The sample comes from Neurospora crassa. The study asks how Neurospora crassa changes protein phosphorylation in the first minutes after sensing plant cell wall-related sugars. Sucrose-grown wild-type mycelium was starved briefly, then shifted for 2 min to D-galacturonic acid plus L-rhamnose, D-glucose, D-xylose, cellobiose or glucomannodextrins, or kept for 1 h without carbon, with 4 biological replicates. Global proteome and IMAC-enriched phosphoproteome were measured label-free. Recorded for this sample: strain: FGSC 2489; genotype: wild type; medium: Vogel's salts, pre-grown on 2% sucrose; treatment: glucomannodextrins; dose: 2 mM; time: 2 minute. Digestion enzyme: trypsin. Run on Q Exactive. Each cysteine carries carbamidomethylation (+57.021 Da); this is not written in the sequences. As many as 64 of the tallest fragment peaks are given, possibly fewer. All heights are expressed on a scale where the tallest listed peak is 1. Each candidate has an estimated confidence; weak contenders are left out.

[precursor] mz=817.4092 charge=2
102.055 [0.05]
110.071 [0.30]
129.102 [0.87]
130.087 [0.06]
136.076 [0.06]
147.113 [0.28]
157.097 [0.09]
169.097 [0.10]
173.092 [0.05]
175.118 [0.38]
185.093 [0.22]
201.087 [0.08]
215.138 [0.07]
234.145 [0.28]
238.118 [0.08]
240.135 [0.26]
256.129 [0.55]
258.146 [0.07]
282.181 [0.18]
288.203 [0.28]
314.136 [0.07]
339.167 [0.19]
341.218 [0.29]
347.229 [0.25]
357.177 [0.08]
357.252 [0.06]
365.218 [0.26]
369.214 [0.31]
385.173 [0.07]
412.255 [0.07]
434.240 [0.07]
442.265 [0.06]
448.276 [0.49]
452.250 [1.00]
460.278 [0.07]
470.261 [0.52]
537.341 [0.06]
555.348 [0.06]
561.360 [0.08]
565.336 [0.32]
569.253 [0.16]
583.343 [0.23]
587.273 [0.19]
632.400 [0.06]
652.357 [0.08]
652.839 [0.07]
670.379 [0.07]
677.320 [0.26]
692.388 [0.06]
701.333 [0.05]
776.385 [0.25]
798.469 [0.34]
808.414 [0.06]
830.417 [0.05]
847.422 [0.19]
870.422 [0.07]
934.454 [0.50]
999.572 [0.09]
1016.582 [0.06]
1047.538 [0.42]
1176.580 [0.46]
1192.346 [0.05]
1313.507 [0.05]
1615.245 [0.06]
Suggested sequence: EAEKELSAVSQDATR
Probability correct: 99%
Lower-ranked matches: none
PTMs: none; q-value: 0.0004; From protein: BSD domain-containing protein (NCU03906, F5H9U3); Organism: Neurospora crassa
Fragment annotation:
a1+: 102.055
a2+: 173.092
y1+: 175.118
b2+: 201.087
int SAV-H2O: 240.135
int SAV: 258.146
b5-H2O+: 569.253
y12++: 652.839
y6+: 677.320
y7+: 776.385
y8+: 847.422
y9+: 934.454
y10+: 1047.538
y11+: 1176.580